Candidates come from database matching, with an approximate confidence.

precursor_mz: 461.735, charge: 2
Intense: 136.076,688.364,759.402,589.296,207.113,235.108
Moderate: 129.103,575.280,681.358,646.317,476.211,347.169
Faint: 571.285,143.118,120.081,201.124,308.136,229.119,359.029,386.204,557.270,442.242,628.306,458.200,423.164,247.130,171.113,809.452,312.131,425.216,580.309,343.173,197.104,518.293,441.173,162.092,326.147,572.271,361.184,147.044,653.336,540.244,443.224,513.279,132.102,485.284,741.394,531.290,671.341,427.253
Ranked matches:
#1 YAVEGRDL, probability 0.99
Modified residues: none; Chemical formula: C40H63N11O14; Bonds covered: 5 of 7; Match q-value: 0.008; Protein: Translocon-associated protein subunit beta (SSR2, P43308); Location: 33-40
Peak assignments:
- 132.102: y1
- 247.130: y2
- 589.296: y5
- 688.364: y6
- 759.402: y7
- 235.108: b2
- 229.119: y2-H2O
- 386.204: y3-NH3
- 442.242: y4-H2O
- 443.224: y4-NH3
- 571.285: y5-H2O
- 572.271: y5-NH3
- 671.341: y6-NH3
- 741.394: y7-H2O
- 207.113: a2
- 143.118: internal AV-CO
- 171.113: internal AV
- 343.173: internal EGR
- 458.200: internal EGRD
- 136.076: imm. Y

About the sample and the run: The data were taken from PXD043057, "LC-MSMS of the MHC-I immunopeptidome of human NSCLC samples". organism=Homo sapiens. Recorded for this sample: material: lung tumor tissue; clinical group: non-small cell lung carcinoma; extract: MHC class I immunoprecipitation (W6/32), eluted peptides. Prep note: protease digestion skipped. The spectra were recorded on orbitrap.